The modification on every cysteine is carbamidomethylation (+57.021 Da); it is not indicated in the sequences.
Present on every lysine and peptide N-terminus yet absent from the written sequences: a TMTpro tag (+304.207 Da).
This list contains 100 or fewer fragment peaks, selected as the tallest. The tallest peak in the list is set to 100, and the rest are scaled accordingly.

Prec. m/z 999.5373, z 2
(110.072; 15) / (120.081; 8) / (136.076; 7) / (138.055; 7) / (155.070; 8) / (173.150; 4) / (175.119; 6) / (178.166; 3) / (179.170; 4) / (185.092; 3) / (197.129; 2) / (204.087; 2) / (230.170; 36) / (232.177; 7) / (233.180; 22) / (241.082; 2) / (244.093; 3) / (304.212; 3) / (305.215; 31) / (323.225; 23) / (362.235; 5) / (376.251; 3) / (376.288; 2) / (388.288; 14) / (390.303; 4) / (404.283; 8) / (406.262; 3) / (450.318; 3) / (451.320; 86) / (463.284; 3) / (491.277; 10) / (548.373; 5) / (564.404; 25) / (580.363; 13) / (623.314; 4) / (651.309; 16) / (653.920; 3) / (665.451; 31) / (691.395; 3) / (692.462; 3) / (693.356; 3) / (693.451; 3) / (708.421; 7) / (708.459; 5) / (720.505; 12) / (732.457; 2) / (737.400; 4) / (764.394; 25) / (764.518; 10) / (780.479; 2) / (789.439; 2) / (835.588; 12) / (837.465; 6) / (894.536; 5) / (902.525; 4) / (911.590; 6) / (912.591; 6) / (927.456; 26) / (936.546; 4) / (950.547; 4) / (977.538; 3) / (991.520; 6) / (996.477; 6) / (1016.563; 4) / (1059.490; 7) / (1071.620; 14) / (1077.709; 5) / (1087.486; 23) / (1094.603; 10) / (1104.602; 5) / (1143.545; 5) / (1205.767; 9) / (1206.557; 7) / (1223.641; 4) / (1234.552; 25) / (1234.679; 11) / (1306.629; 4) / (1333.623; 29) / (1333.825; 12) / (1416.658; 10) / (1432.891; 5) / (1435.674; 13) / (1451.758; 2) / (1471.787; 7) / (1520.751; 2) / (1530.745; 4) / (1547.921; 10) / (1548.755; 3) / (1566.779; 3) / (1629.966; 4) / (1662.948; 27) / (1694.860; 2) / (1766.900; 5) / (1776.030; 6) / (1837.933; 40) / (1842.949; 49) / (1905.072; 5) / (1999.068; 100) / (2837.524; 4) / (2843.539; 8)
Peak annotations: y1 +K = 451.320, y2 +L = 564.404, y3 +T = 665.451, y4 +V = 764.518, y5 +F = 911.590, y6 +C = 1071.620, y7 +Y = 1234.679, b1 +G = 362.235, b2 +E = 491.277, b3 +C = 651.309, b4 +L = 764.394, b5 +Y = 927.456, b6 +C = 1087.486, b7 +F = 1234.552, b8 +V = 1333.623, b9-H2O = 1416.658, a2 = 463.284, a3 = 623.314, a6 = 1059.490, a7 = 1206.557, imm. F = 120.081, imm. Y = 136.076, whole tag = 305.215, y5 M+1 = 912.591
Best candidate: GECLYCFVTLK
Assignment confidence: 0.99
Formula: C78[13C]14H146N16[15N]4O24S2
Precursor mass error: -0.5 ppm
Intensity explained: 39%
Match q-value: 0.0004
Source protein: Propionate--CoA ligase (ACSS2, A0A9F3W016)
Position in protein: 605-615
Taxon: Python bivittatus
Residues the ladder does not order: none

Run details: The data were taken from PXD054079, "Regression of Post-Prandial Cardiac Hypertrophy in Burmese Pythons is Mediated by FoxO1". The biological material was derived from Python bivittatus. Sample details: material: heart ventricle tissue; mixed: pooled feeding timepoints (TMT multiplex). The peptides come from proteins digested with trypsin. Run on Q Exactive HF-X. The software merged each recognised isotope cluster into one peak at charge 1.